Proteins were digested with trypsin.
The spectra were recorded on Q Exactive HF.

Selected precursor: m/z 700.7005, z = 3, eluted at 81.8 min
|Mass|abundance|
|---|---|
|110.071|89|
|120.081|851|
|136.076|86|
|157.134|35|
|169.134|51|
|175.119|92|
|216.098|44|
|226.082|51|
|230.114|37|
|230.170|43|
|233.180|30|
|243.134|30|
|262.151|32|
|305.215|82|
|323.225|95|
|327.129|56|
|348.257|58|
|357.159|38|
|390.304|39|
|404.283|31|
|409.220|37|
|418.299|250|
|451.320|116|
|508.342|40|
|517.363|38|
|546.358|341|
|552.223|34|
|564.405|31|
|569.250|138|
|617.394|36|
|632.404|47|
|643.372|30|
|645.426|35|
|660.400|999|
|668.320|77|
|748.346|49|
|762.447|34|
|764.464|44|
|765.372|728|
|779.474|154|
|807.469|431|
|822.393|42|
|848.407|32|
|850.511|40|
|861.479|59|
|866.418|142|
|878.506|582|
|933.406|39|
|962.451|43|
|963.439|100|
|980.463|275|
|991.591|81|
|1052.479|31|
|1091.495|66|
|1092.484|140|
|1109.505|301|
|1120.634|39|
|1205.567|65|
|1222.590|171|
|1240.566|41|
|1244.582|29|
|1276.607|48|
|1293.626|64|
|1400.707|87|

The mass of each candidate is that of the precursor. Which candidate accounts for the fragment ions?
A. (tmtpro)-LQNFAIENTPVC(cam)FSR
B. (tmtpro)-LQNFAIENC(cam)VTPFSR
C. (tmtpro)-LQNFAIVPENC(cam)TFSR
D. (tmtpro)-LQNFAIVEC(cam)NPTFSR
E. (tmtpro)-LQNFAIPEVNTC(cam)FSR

(tmtpro)-LQNFAIENTPVC(cam)FSR, listed as A. Number of matched b and y ions: 18 for A, 15 for B, 12 for C, 12 for D and 13 for E.

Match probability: 99%
Matched peaks: 175.119 [y(1)], 262.151 [y(2)], 409.220 [y(3)], 569.250 [y(4)], 668.320 [y(5)], 765.372 [y(6)], 866.418 [y(7)], 980.463 [y(8)], 1109.505 [y(9)], 1222.590 [y(10)], 1293.626 [y(11)], 418.299 [b(1)], 546.358 [b(2)], 660.400 [b(3)], 807.469 [b(4)], 878.506 [b(5)], 991.591 [b(6)], 1120.634 [b(7)], 552.223 [y(4)-NH3], 748.346 [y(6)-NH3], 848.407 [y(7)-H2O], 962.451 [y(8)-H2O], 963.439 [y(8)-NH3], 1091.495 [y(9)-H2O], 1092.484 [y(9)-NH3], 1205.567 [y(10)-NH3], 1276.607 [y(11)-NH3], 643.372 [b(3)-NH3], 861.479 [b(5)-NH3], 390.304 [a(1)], 632.404 [a(3)], 779.474 [a(4)], 850.511 [a(5)], 216.098 [internal NT], 243.134 [internal IE], 357.159 [internal PVC(cam)], 120.081 [F immonium], 305.215 [intact tag]